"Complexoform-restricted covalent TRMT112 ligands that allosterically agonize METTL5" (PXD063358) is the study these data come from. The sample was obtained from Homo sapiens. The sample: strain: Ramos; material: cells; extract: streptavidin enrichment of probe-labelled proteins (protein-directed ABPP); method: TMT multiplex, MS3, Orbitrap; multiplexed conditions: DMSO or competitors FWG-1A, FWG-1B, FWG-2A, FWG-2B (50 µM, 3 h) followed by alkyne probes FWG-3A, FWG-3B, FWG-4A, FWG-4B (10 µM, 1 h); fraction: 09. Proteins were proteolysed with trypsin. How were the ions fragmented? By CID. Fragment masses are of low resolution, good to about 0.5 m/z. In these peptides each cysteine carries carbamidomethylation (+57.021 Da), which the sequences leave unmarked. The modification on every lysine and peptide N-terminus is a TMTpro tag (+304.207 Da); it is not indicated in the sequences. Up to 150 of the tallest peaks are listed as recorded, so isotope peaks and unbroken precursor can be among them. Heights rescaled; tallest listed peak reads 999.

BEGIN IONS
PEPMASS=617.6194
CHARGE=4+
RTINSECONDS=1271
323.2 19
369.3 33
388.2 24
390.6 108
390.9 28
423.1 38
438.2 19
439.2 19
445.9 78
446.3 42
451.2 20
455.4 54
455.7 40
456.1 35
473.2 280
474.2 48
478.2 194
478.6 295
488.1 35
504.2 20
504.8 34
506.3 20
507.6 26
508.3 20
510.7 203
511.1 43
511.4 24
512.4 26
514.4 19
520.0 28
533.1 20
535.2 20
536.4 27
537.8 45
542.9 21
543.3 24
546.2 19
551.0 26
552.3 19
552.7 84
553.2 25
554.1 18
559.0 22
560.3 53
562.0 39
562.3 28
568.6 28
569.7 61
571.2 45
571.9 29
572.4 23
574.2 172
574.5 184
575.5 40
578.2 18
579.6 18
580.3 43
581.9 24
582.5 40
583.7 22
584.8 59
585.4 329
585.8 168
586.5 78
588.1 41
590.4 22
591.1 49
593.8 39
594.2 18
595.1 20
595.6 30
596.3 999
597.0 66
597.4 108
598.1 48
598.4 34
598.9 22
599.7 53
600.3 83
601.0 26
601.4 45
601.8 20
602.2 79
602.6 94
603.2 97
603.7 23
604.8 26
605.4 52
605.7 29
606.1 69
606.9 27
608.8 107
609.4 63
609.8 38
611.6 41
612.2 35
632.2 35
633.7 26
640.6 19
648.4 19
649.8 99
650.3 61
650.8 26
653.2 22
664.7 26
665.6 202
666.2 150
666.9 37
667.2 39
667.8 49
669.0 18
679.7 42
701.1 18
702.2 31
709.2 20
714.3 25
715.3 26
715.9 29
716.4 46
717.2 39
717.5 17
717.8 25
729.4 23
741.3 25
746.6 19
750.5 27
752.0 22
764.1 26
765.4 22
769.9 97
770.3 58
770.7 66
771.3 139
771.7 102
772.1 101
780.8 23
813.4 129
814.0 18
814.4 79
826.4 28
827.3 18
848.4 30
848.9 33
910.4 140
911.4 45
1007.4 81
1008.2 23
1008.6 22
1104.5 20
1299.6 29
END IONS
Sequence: KKPPPPPPQDGPGSR (secure, 99%)
Modifications: only the fixed ones
Molecular formula: C93[13C]21H186N24[15N]6O29
Monoisotopic mass: 2466.4529 Da
Precursor error: -1.8 ppm
Bonds covered: 6 of 14
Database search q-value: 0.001
Protein: E3 ubiquitin-protein ligase Jade-2 (JADE2, Q9NQC1)
Location: 604-618
Protein's organism: Homo sapiens
Observed mass: 2466.448 Da
Order not shown by the fragments: K1-K2, Q9-D10, G11-R15
Fragment assignments: {"585.4": "b2 2+", "473.2": "y5", "910.4": "y9", "813.4": "y8", "649.8": "y13 2+", "552.7": "y11 2+ or b7 3+", "1007.4": "y10", "474.2": "y5 isotope", "716.4": "y7", "911.4": "y9 isotope"}